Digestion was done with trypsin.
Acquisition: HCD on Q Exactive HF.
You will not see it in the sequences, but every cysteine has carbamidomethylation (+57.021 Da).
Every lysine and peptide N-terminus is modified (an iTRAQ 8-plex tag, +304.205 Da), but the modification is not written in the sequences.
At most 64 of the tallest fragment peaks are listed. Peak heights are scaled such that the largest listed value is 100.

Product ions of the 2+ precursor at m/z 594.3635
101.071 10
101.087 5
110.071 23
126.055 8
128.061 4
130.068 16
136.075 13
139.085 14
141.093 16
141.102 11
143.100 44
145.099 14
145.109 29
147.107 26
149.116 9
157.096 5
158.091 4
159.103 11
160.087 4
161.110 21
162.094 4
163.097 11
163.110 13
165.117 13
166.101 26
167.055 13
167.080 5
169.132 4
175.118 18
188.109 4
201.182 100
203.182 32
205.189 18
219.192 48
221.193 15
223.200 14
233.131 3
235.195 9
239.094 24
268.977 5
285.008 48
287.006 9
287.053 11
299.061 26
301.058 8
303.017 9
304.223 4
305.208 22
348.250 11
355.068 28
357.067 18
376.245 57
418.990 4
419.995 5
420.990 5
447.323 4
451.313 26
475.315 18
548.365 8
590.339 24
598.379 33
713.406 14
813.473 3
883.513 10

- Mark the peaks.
  - b1, 376.245
- y5, 598.379
- b3, 590.339
- tag ion, 305.208
- b2, 475.315
- y1, 175.118
- y6, 713.406
- a1, 348.250
- y1-NH3, 158.091
- a2, 447.323

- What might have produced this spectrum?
  AVDIGRPR
Match confidence: highly likely, 90%
Other contenders: none

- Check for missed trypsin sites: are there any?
  No site was missed.

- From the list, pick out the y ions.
  y1, y5 and y6.